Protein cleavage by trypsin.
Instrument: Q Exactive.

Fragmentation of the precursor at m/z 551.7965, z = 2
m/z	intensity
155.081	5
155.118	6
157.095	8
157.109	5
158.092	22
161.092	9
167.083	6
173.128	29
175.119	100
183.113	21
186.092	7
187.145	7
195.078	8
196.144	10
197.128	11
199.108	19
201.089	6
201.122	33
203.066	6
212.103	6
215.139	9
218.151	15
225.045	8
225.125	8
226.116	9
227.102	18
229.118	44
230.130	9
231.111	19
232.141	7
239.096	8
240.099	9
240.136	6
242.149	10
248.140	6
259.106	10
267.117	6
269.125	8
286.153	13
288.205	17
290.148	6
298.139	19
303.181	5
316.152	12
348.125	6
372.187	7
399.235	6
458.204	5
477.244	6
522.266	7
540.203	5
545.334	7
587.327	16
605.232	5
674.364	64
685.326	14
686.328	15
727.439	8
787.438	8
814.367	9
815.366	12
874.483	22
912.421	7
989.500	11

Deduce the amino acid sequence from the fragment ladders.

Neutral mass 1101.578 Da (precursor m/z 551.7965, 2+).

y ions read from the C-terminal end; the starting point is water plus a proton (19.018):
y1 175.119: +156.101 = R
y2 303.181: +128.062 = Q
y 587.327: +284.146 = a gap, perhaps F + H, or Q + R
y 674.364: +87.037 = S
y 787.438: +113.074 = L/I
y 874.483: +87.045 = S
y 989.500: +115.017 = D
From the last y ion to the whole peptide (MH+): 113.09 = L/I

b series, read from the N-terminus, beginning at a proton (1.007):
b2 229.118: +228.111 = a gap, perhaps D + L/I, or E + V, or M + P
b3 316.152: +87.034 = S

From these steps alone: LDSLS(284.146 Da)QR. Mass does not tell L from I, so L stands for either.

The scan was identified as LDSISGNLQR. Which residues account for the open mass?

284.146 Da is GNL, whose residues add up to 284.148.
Whole peptide: calculated 1101.578 Da, measured 1101.578.

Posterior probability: 99%
Fragment matches:
157.109 y1-H2O+
158.092 y1-NH3+
175.119 y1+
201.122 a2+
203.066 int. DS
229.118 b2+
242.149 int. LQ
259.106 int. SGN
286.153 y2-NH3+
298.139 b3-H2O+
303.181 y2+
316.152 b3+
372.187 int. ISGN
399.235 y3-NH3+
587.327 y5+
674.364 y6+
787.438 y7+
874.483 y8+
989.500 y9+